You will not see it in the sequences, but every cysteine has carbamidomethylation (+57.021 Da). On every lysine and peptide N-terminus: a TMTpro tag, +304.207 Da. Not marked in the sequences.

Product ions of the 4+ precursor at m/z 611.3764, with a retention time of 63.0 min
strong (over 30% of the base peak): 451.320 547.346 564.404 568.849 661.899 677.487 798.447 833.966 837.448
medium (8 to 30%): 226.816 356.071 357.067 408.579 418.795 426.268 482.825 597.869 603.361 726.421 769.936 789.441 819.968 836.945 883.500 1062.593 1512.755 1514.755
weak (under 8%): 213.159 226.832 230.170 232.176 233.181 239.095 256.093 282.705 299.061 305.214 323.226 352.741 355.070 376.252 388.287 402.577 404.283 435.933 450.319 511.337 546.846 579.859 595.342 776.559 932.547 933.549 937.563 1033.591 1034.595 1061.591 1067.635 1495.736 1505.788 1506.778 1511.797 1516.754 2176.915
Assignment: VKQGDSVESGAVLIK [99%]
Modifications: only the fixed ones | Molecular formula: C90[13C]21H191N21[15N]6O32 | Precursor mass error: +3.7 ppm | Matched intensity: 65% | Bonds covered: 13 of 14 | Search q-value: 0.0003 | Organism: Bdellovibrio bacteriovorus | Measured neutral mass: 2441.476 Da
Fragment ions: 213.159 = internal VL; 282.705 = y2++; 305.214 = tag ion; 404.283 = b1+; 418.795 = b2++; 451.320 = y1+; 482.825 = b3++; 511.337 = b4++; 564.404 = y2+; 568.849 = b5++; 603.361 = b6-H2O++; 661.899 = b7++; 677.487 = y3+; 726.421 = b8++; 769.936 = b9++; 776.559 = y4+; 789.441 = b10-H2O++; 798.447 = b10++; 833.966 = b11++; 883.500 = b12++

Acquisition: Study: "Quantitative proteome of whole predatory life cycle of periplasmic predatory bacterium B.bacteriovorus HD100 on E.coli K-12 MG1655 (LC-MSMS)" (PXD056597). The sample was prepared from Bdellovibrio bacteriovorus HD100. Cleavage enzyme: trypsin. The instrument was Orbitrap Fusion Lumos.